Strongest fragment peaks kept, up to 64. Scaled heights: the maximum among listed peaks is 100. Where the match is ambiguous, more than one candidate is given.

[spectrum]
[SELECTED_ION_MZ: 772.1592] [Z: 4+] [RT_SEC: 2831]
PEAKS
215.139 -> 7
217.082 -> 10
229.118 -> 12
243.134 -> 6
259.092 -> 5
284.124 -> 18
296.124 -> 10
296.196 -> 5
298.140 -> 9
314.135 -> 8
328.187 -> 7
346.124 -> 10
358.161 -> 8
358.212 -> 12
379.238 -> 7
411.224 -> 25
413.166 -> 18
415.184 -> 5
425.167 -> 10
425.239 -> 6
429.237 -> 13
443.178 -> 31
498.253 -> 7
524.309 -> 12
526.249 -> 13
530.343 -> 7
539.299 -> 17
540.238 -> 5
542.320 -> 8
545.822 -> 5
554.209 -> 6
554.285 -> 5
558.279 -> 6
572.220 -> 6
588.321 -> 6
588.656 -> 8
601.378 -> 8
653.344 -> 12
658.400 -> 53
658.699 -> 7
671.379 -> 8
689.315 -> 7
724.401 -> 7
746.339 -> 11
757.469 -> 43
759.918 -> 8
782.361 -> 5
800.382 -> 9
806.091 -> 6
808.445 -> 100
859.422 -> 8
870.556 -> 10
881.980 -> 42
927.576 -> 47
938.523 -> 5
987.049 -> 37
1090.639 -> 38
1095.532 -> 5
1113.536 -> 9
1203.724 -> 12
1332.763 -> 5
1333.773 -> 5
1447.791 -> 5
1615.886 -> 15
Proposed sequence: LDVTIEPSEEPLFPADELYGIVGANLKR
How sure: confident, 99%
Modifications: none; Elemental formula: C140H221N33O45; Error: +1.9 ppm; Matched intensity: 85%; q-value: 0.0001; Precursor neutral mass: 3084.608 Da
Ion assignments: 530.34 (y4); 601.38 (y5); 658.40 (y6); 757.47 (y7); 379.24 (y7^2+); 870.56 (y8); 927.58 (y9); 1090.64 (y10); 545.82 (y10^2+); 1203.72 (y11); 1332.76 (y12); 1447.79 (y13); 724.40 (y13^2+); 759.92 (y14^2+); 1615.89 (y15); 808.45 (y15^2+); 539.30 (y15^3+); 881.98 (y16^2+); 588.32 (y16^3+); 938.52 (y17^2+); 987.05 (y18^2+); 229.12 (b2); 328.19 (b3); 429.24 (b4); 542.32 (b5); 1113.54 (b10); 411.22 (b4-H2O); 524.31 (b5-H2O); 1095.53 (b10-H2O); 215.14 (TI internal); 217.08 (SE internal); 243.13 (IE internal); 259.09 (EE internal); 284.12 (PAD internal); 296.12 (EPS-H2O internal); 314.14 (EPS internal); 346.12 (SEE internal); 358.16 (DEL internal); 358.21 (PLF internal); 413.17 (PADE internal); 443.18 (EPSE internal); 526.25 (PADEL internal); 689.32 (PADELY internal); 588.66 (y16^3+ isotope); 1333.77 (y12 isotope)

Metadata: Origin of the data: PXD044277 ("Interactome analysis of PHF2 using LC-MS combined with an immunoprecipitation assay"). The sample was sourced from Homo sapiens. Conditions of this sample: strain: HepG2; material: cells; genotype: overexpression of Flag/SBP-tagged PHF2; extract: streptavidin affinity pull-down; treatment: bait: Flag/SBP-PHF2. Protein cleavage by trypsin. For these measurements the instrument was Q Exactive and fragmentation was done by HCD.